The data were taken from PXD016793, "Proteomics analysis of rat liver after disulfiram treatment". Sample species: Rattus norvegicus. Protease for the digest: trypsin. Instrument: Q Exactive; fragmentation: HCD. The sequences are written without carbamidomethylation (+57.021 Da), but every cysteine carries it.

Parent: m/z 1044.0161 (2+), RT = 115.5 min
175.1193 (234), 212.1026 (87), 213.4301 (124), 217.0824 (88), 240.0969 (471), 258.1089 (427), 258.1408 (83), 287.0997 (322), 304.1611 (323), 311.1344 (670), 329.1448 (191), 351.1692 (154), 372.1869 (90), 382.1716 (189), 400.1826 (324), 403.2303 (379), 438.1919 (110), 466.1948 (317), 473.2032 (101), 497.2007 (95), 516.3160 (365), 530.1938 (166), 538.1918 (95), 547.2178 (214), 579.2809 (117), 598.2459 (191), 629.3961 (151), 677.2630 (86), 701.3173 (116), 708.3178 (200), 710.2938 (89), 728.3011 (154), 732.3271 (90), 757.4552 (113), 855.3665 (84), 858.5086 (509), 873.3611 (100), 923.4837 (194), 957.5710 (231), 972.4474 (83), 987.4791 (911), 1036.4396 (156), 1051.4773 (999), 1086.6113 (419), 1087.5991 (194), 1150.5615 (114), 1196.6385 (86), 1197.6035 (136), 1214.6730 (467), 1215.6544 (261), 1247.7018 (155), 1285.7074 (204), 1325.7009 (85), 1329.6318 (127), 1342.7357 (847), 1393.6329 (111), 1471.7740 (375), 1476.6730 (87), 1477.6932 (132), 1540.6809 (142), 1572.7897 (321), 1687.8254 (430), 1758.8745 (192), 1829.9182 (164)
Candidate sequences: {"EQAADTEGAQEVTQLLVER": "firm, 99%"}
Chemical formula: C86H143N25O35
Monoisotopic mass: 2086.0178 Da
Precursor mass error: -0.1 ppm
Share of listed intensity explained: 52%
From protein: AP-3 complex subunit delta-1 (Ap3d1, F7F0K5)
Protein positions: 538-556
Measured neutral mass: 2086.018 Da
Order not fixed by the main ion series: E1-Q2, D5-T6
Assignments: [(1342.7357, "y12"), (311.1344, "b3-H2O"), (858.5086, "y7"), (240.0969, "b2-H2O"), (1214.6730, "y10"), (258.1089, "b2"), (1086.6113, "y9"), (403.2303, "y3"), (1471.7740, "y13"), (516.3160, "y4"), (400.1826, "b4"), (304.1611, "y2"), (175.1193, "y1"), (957.5710, "y8"), (1285.7074, "y11"), (1758.8745, "y16"), (329.1448, "b3"), (598.2459, "b6-H2O"), (382.1716, "b4-H2O"), (1829.9182, "y17"), (629.3961, "y5"), (757.4552, "y6"), (873.3611, "b9"), (497.2007, "b5-H2O"), (372.1869, "a4"), (217.0824, "internal DT"), (1325.7009, "y12-NH3")]